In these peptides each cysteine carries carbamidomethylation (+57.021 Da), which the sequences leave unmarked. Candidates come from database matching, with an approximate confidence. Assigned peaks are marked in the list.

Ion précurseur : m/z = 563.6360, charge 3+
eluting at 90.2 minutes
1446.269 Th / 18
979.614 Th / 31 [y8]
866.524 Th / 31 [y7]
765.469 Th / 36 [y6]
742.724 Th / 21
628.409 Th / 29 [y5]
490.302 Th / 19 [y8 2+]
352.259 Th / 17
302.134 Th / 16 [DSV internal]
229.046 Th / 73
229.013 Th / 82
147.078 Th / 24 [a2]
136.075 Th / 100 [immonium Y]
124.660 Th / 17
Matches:
  SSYADSVLTHLNLLR (strong)
Modifications: none | Chemical formula: C74H121N21O24 | Cleavages seen: 4 of 14 | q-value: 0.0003 | Source protein: Ectoderm-neural cortex protein 1 (ENC1, O14682) | Species: Homo sapiens

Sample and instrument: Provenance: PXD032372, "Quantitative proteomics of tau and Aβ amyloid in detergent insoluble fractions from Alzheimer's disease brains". The sample under study is from Homo sapiens. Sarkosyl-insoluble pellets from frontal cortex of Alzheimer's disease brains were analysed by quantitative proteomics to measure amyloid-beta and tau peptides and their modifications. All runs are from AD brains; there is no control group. The sample: material: frontal cortex; clinical group: Alzheimer's disease. Proteolysis: trypsin. Data were collected with HCD fragmentation on Orbitrap Eclipse.